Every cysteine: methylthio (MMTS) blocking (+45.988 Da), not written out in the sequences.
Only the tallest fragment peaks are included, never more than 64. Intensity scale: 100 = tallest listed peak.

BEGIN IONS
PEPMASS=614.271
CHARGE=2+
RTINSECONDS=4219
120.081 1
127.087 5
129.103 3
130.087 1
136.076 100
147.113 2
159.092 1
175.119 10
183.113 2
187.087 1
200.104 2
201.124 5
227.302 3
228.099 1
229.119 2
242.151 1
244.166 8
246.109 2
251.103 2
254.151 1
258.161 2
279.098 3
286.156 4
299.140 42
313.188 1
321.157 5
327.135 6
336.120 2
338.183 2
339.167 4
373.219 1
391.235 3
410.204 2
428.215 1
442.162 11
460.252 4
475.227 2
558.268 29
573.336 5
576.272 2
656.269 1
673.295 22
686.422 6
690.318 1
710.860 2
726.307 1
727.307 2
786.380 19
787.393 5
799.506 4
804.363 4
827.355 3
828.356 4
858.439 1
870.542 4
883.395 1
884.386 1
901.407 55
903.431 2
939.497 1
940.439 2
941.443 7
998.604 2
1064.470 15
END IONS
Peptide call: YYDIDGYYR, probability 0.99
Modifications: none
Explained intensity: 73%
Backbone bonds with an ion: 7 of 8
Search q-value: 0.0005
Measured neutral mass: 1226.527 Da
Order not fixed by the main ion series: G6-Y7
Assigned peaks:
y1 +R 175.119
y2 +Y 338.183
y4 +GY 558.268
y5 +D 673.295
y6 +I 786.380
y7 +D 901.407
y8 +Y 1064.470
b2 +YY 327.135
b3 +D 442.162
y2-NH3 321.157
y5-NH3 656.269
y7-H2O 883.395
y7-NH3 884.386
a2 299.140
internal-DI-CO 201.124
internal-DI 229.119
internal-YD-CO 251.103
internal-YD 279.098
internal-DGY 336.120
immonium Y 136.076

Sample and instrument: Biological source: Arabidopsis thaliana. Sample conditions: strain: Col-0; material: seedlings, 7-day-old; extract: streptavidin pull-down of biotinylated proteins, on-bead trypsin digest. Digestion: trypsin. Recorded with HCD fragmentation (instrument: Orbitrap Exploris 480).